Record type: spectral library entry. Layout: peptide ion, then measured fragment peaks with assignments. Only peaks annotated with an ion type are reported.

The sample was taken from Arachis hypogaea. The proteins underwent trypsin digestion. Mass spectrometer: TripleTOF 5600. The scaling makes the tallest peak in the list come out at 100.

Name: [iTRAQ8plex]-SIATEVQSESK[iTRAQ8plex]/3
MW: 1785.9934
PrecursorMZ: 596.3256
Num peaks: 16
305.21 15 cleaved tag
392.24 61 b1
451.32 86 y1
477.32 14 a2
487.30 23 b2-H2O
505.32 64 b2
538.34 52 y2
558.35 14 b3-H2O
576.36 100 b3
659.40 42 b4-H2O
667.38 17 y3
754.42 30 y4
788.43 31 b5-H2O
806.45 95 b5
865.45 18 y5-NH3
905.51 24 b6
Match probability: 0.99